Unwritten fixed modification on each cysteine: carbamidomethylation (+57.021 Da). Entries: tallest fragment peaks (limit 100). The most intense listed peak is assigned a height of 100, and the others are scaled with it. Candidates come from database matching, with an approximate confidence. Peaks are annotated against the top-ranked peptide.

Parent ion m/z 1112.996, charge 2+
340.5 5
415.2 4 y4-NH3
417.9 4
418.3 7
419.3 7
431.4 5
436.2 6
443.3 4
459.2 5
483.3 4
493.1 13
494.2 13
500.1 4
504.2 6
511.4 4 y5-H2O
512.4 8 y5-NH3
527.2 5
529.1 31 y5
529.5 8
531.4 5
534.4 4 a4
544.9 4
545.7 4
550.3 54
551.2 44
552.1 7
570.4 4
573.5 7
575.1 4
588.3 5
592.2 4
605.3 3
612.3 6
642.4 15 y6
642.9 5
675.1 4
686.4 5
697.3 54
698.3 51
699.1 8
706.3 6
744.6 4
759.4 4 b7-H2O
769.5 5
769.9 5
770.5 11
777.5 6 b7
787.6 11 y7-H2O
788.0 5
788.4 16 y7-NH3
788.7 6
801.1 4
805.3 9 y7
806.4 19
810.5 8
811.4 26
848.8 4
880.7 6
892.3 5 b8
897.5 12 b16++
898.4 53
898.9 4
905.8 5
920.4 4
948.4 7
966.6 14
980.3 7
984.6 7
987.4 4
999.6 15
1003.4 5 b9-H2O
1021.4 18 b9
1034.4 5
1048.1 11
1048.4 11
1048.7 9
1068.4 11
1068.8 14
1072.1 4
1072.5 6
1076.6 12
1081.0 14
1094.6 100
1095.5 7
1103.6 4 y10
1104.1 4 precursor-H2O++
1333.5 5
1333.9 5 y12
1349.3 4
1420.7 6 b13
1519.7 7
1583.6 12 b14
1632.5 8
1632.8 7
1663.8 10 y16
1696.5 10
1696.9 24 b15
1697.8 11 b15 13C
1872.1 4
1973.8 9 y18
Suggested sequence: HNM[Oxidation]YSAGDETNLAYLPNNGK (prob. 98%)
Elemental formula: C94H141N27O34S; Monoisotopic mass: 2223.9855 Da; Intensity explained: 22%; Protein match: Carboxylic ester hydrolase (AB1Y20_017621, A0AB34JN88); Organism: Prymnesium parvum

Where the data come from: Material from Prymnesium parvum was analysed. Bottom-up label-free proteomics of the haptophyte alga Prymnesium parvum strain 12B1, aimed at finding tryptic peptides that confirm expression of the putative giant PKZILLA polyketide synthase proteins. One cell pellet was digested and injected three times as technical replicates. Recorded for this sample: strain: 12B1; material: lyophilized cell pellet; extract: tryptic peptides (urea/SDS lysate). Protein cleavage by trypsin. Instrument used: Orbitrap Fusion. Fragmentation used: CID. The fragment scans are low resolution (about ±0.5 m/z).